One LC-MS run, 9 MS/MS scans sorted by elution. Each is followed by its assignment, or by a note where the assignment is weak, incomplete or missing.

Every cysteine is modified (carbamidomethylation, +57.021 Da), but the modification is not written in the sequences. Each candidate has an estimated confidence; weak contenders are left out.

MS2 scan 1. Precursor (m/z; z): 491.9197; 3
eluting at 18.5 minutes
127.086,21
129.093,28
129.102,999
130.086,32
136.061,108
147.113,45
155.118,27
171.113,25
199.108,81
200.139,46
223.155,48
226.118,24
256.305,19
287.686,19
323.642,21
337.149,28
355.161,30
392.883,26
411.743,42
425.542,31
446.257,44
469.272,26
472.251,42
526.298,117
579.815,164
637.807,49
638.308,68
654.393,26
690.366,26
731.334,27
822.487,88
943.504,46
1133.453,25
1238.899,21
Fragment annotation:
m/z 147.113: y1 +K
m/z 469.272: y4 +PPQ
m/z 526.298: y5 +G
m/z 654.393: y6 +K
m/z 822.487: y8 +PA
m/z 411.743: y8 2+
m/z 637.807: y12 2+
m/z 425.542: y12 3+
m/z 200.139: b2 +AK
m/z 129.102: y1-H2O
m/z 130.086: y1-NH3
m/z 446.257: y9-H3PO4 2+
m/z 638.308: y12 2+ M+1
Possible identities:
* AKPTSS(ph)PAKGPPQK (0.90)
Calculated monoisotopic mass: 1472.7388 Da; Error: -1.1 ppm; Bonds covered: 6 of 13; From protein: Treacle protein (TCOF1, Q13428)

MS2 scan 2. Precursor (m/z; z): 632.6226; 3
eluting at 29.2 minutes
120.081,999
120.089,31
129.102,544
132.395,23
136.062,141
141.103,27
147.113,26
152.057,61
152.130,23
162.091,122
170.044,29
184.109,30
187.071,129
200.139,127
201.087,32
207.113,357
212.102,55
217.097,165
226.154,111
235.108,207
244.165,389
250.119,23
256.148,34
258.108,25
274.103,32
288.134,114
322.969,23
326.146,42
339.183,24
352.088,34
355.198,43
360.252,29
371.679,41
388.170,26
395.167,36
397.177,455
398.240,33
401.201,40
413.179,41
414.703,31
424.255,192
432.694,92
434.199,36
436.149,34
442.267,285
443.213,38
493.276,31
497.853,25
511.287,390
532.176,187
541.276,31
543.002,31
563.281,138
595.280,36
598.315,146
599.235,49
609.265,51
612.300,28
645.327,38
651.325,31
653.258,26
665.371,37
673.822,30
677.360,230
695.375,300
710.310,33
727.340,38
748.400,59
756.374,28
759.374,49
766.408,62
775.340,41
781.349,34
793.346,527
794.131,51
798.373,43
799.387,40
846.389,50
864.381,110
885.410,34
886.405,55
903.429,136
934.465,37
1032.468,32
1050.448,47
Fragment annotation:
m/z 147.113: y1 +K
m/z 244.165: y2 +P
m/z 442.267: y4 +PT
m/z 609.265: y5 +S(ph)
m/z 793.346: y7 +PS
m/z 397.177: y7 2+
m/z 864.381: y8 +A
m/z 432.694: y8 2+
m/z 1050.448: y10 +GE
m/z 235.108: b2 +FS
m/z 645.327: b6
m/z 759.374: b7 +N
m/z 903.429: b9 +SG
m/z 1032.468: b10 +E
m/z 129.102: y1-H2O
m/z 226.154: y2-H2O
m/z 424.255: y4-H2O
m/z 511.287: y5-H3PO4
m/z 256.148: y5-H3PO4 2+
m/z 598.315: y6-H3PO4
m/z 695.375: y7-H3PO4
m/z 775.340: y7-H2O
m/z 388.170: y7-H2O 2+
m/z 766.408: y8-H3PO4
m/z 846.389: y8-H2O
m/z 217.097: b2-H2O
m/z 288.134: b3-H2O
m/z 371.679: b7-NH3 2+
m/z 414.703: b8-H2O 2+
m/z 885.410: b9-H2O
m/z 886.405: b9-NH3
m/z 443.213: b9-H2O 2+
m/z 727.340: b15-H3PO4 2+
m/z 207.113: a2
m/z 184.109: internal-PN-CO
m/z 187.071: internal-GE
m/z 200.139: internal-AK
m/z 201.087: internal-EA
m/z 212.102: internal-PN
m/z 258.108: internal-GEA
m/z 274.103: internal-SGE
m/z 326.146: internal-PNN
m/z 352.088: internal-PSS(ph)
m/z 413.179: internal-PNNS
m/z 120.081: immonium F
Possible identities:
* FSAKPNNSGEAPSS(ph)PTPK (0.90)
* FSAKPNNSGEAPSSPT(ph)PK (0.10)
Calculated monoisotopic mass: 1894.8462 Da; Error: -0.1 ppm; Bonds covered: 11 of 17; From protein: DNA ligase 3 (LIG3, P49916)

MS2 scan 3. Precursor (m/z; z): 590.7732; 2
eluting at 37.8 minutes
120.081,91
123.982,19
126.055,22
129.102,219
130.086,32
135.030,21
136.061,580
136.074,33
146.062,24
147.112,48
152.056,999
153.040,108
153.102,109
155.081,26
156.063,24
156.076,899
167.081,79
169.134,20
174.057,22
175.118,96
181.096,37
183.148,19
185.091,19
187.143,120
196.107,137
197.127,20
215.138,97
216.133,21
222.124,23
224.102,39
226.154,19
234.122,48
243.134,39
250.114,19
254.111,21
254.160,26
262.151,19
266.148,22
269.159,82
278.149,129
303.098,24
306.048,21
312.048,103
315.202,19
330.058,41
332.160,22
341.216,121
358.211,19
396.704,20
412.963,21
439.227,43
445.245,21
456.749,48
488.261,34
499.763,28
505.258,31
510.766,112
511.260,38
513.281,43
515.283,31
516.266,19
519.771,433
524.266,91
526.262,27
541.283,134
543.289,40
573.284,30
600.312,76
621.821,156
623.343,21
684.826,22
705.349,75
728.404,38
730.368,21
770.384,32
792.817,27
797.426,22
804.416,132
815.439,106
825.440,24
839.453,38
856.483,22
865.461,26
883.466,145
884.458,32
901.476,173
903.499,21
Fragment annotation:
m/z 156.076: y1 +H
m/z 269.159: y2 +L
m/z 513.281: y4 +PF
m/z 600.312: y5 +S
m/z 728.404: y6 +K
m/z 815.439: y7 +S
m/z 456.749: y8 2+ +P
m/z 797.426: y7-H2O
m/z 120.081: immonium F
Possible identities:
* T(ph)SPSKSPFLH (0.65)
* TS(ph)PSKSPFLH (0.30)
From protein: AT-rich interactive domain-containing protein 1A (ARID1A, O14497)

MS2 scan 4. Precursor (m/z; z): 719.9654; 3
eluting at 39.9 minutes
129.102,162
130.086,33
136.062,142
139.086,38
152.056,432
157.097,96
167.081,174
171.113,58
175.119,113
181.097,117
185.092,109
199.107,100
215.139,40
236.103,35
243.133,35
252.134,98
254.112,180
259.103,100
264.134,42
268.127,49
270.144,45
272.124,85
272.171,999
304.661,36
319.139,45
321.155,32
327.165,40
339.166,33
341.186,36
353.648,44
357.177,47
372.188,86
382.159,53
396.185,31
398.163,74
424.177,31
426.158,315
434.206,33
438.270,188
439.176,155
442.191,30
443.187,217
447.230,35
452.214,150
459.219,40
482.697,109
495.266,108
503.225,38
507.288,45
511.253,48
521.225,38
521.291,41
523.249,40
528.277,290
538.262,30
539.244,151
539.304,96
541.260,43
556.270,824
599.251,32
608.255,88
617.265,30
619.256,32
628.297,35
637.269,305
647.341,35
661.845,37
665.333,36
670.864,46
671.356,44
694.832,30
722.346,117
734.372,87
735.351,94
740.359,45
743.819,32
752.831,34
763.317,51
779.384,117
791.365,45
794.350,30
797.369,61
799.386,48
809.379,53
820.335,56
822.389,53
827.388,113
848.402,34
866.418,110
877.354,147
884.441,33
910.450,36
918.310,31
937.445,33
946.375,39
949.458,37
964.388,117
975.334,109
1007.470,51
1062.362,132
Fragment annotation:
m/z 175.119: y1 +R
m/z 637.269: b7
m/z 319.139: b7 2+
m/z 918.310: b9 +S(ph)N
m/z 975.334: b10 +G
m/z 1062.362: b11 +S
m/z 503.225: y6-NH3
m/z 617.265: y7-H2O
m/z 452.214: y10-H2O 2+
m/z 539.244: y12-H2O 2+
m/z 619.256: b7-H2O
m/z 353.648: b8-H3PO4 2+
m/z 820.335: b9-H3PO4
m/z 877.354: b10-H3PO4
m/z 964.388: b11-H3PO4
m/z 482.697: b11-H3PO4 2+
Possible identities:
* KLGGS(ph)GGS(ph)NGSSSGKTDSGGGSR isolated at M+1 (0.40)
* anything else (0.60)

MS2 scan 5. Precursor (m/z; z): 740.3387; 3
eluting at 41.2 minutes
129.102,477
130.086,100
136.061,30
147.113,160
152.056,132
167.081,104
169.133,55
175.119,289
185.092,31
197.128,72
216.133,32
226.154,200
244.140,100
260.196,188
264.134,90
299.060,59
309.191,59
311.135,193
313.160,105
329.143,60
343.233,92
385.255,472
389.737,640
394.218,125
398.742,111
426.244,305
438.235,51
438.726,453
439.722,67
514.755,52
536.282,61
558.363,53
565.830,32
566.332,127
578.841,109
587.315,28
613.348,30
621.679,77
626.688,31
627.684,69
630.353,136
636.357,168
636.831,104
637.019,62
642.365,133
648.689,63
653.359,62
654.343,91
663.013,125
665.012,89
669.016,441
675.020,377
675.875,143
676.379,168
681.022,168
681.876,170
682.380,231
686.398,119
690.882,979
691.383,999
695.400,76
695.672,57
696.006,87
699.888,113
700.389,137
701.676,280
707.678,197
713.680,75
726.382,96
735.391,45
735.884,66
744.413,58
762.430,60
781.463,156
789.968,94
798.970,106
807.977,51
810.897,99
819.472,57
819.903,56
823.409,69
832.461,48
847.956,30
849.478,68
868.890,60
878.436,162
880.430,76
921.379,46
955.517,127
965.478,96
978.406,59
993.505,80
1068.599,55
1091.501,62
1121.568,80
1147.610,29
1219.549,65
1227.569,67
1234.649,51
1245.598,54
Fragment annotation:
m/z 175.119: y1 +R
m/z 385.255: y3 +PL
m/z 438.726: y7 2+
m/z 389.737: y7-H3PO4 2+
m/z 735.391: y13-H3PO4 2+
m/z 847.956: y15-H3PO4 2+
m/z 329.143: b4-H3PO4
m/z 1245.598: b12-H3PO4
m/z 868.890: b16-H3PO4 2+
m/z 707.678: p-H3PO4 3+
Possible identities:
* SGTT(ph)PKPVINST(ph)PGRT(ph)PLR (0.20)
* S(ph)GTT(ph)PKPVINSTPGRT(ph)PLR (0.20)
* SGT(ph)T(ph)PKPVINSTPGRT(ph)PLR (0.10)
* SGTT(ph)PKPVINS(ph)TPGRT(ph)PLR (0.10)
* anything else (0.40)

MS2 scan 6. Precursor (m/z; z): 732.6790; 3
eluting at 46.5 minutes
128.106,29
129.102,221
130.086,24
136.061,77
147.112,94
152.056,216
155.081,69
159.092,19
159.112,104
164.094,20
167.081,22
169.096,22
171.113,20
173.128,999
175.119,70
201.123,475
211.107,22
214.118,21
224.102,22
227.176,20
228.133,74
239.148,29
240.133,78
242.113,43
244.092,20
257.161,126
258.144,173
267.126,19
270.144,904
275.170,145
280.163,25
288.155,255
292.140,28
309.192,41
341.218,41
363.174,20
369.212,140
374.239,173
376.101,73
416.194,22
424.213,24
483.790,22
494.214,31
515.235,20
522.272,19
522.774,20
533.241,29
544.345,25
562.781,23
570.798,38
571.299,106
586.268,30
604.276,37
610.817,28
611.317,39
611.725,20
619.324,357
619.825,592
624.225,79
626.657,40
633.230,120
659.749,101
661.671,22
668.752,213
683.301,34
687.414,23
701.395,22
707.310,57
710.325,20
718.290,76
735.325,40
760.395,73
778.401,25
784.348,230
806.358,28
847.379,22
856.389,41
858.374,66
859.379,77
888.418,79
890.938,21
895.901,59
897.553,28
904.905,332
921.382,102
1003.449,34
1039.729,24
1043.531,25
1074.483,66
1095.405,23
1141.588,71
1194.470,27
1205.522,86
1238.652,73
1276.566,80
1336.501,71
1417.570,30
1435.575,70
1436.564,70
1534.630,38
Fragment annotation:
m/z 147.112: y1 +K
m/z 275.170: y2 +Q
m/z 374.239: y3 +V
m/z 544.345: y5 +AV
m/z 888.418: y7 +TY(ph)
m/z 1003.449: y8 +D
m/z 1074.483: y9 +A
m/z 1205.522: y10 +M
m/z 1276.566: y11 +A
m/z 707.310: y12 2+ +H
m/z 784.348: y14 2+ +PG
m/z 904.905: y17 2+ +PGS
m/z 201.123: b2 +SI
m/z 288.155: b3 +S
m/z 129.102: y1-H2O
m/z 130.086: y1-NH3
m/z 257.161: y2-H2O
m/z 258.144: y2-NH3
m/z 847.379: y16-H2O 2+
m/z 895.901: y17-H2O 2+
m/z 270.144: b3-H2O
m/z 369.212: b4-H2O
m/z 173.128: a2
m/z 155.081: internal-PG
m/z 171.113: internal-AV
m/z 224.102: internal-PGS-H2O
m/z 228.133: internal-VQ
m/z 242.113: internal-PGS
m/z 292.140: internal-PGH
m/z 363.174: internal-PGHA
m/z 494.214: internal-PGHAM
Possible identities:
* SISVPGSPGHAMADTY(ph)AVVQK isolated at M+1 (0.98)
Calculated monoisotopic mass: 2194.0130 Da; Bonds covered: 14 of 20; From protein: Tyrosine-protein phosphatase non-receptor type 18 (PTPN18, Q99952)

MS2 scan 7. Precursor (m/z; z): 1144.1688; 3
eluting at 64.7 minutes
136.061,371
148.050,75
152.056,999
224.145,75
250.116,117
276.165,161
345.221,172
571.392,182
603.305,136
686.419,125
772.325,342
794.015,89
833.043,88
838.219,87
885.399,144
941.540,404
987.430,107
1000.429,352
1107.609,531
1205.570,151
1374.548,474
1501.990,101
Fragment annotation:
m/z 345.221: y3 +GLR
m/z 571.392: y5 +LL
m/z 686.419: y6 +D
m/z 941.540: y9 +PSA
m/z 1205.570: y11 +PS(ph)
m/z 603.305: y11 2+
m/z 772.325: b7
m/z 885.399: b8 +I
m/z 1000.429: b9 +N(deam)
m/z 1374.548: b13
m/z 1107.609: y11-H3PO4
Possible identities:
* RDPSSNDIN(deam)GGMEPT(ph)PSTVSTPS(ph)PSADLLGLR isolated at M+1 (0.90)
Calculated monoisotopic mass: 3428.4844 Da; Bonds covered: 9 of 31; From protein: AP-2 complex subunit alpha-1 (AP2A1, O95782)

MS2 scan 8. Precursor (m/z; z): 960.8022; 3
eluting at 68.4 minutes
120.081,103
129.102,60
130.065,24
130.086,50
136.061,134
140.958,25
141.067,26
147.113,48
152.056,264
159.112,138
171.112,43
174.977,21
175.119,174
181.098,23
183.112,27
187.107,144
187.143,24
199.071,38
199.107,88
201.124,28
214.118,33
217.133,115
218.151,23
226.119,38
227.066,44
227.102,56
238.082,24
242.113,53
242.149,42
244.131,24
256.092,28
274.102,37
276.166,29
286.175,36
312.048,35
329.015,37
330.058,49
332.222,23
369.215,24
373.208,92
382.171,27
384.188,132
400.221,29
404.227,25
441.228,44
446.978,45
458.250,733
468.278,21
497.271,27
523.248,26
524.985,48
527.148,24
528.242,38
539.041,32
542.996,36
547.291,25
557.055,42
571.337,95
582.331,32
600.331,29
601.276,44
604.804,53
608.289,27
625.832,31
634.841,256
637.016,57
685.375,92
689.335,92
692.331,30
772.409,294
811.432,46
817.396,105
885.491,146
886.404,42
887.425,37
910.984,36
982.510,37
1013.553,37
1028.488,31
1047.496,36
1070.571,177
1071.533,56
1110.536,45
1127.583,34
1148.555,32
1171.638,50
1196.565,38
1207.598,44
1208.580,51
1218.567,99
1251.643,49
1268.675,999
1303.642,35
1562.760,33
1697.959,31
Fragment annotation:
m/z 175.119: y1 +R
m/z 458.250: y3 +PW
m/z 571.337: y4 +I
m/z 685.375: y5 +N
m/z 772.409: y6 +S
m/z 885.491: y7 +L
m/z 1013.553: y8 +Q
m/z 1070.571: y9 +G
m/z 1268.675: y11 +PT
m/z 634.841: y11 2+
m/z 187.107: b2 +SV
m/z 286.175: b3 +V
m/z 400.221: b4 +N
m/z 600.331: b6 +SI
m/z 441.228: y3-NH3
m/z 1251.643: y11-NH3
m/z 625.832: y11-H2O 2+
m/z 582.331: b6-H2O
m/z 1028.488: b11-H3PO4
m/z 159.112: a2
m/z 171.112: internal-PT-CO
m/z 181.098: internal-PT-H2O
m/z 183.112: internal-SI-H2O
m/z 199.107: internal-PT
m/z 201.124: internal-SI
m/z 214.118: internal-VN
m/z 242.149: internal-QL
m/z 256.092: internal-GDT-H2O
m/z 274.102: internal-GDT
m/z 369.215: internal-LPTG
m/z 384.188: internal-PTGQ
m/z 497.271: internal-PTGQL
Possible identities:
* SVVNSITGSS(ph)NVGDTLPTGQLSNIPWR isolated at M+1 (0.25)
* SVVNSITGS(ph)SNVGDTLPTGQLSNIPWR isolated at M+1 (0.25)
* SVVNSIT(ph)GSSNVGDTLPTGQLSNIPWR isolated at M+1 (0.20)
* SVVNSITGSSNVGDT(ph)LPTGQLSNIPWR isolated at M+1 (0.20)
From protein: AP-3 complex subunit mu-1 (AP3M1, Q9Y2T2)

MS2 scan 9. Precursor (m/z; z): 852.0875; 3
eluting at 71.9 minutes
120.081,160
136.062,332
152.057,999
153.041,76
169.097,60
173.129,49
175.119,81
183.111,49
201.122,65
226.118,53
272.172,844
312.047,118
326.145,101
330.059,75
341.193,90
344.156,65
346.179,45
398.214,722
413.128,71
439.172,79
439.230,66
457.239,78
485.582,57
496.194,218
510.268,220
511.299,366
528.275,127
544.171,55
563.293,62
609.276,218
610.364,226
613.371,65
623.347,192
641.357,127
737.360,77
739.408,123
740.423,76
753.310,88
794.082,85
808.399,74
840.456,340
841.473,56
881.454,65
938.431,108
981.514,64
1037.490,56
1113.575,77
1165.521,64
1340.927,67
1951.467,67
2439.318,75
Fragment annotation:
m/z 175.119: y1 +R
m/z 272.172: y2 +P
m/z 439.172: y3 +S(ph)
m/z 496.194: y4 +G
m/z 609.276: y5 +L
m/z 938.431: y8 +TEV
m/z 1037.490: y9 +V
m/z 344.156: b5
m/z 457.239: b6 +L
m/z 528.275: b7 +A
m/z 641.357: b8 +I
m/z 740.423: b9 +V
m/z 841.473: b10 +T
m/z 341.193: y3-H3PO4
m/z 398.214: y4-H3PO4
m/z 511.299: y5-H3PO4
m/z 610.364: y6-H3PO4
m/z 739.408: y7-H3PO4
m/z 840.456: y8-H3PO4
m/z 1113.575: y11-H3PO4
m/z 326.145: b5-H2O
m/z 439.230: b6-H2O
m/z 510.268: b7-H2O
m/z 623.347: b8-H2O
m/z 173.129: internal-VT-CO
m/z 183.111: internal-VT-H2O
m/z 201.122: internal-VT
Possible identities:
* GGGTALAIVTSGELDSSVTEVLGS(ph)PR isolated at M+1 (0.99)
Calculated monoisotopic mass: 2552.2371 Da; Bonds covered: 13 of 25; From protein: Transcription factor Sp4 (SP4, Q02446)

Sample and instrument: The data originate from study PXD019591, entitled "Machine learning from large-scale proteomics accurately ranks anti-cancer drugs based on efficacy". organism=Homo sapiens. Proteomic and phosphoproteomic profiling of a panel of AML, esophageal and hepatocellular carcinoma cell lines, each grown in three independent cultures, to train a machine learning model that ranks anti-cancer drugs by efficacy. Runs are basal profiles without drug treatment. The sample: material: cancer cell line. The peptides come from proteins digested with trypsin. Spectra were acquired by HCD fragmentation; the instrument was Q Exactive Plus.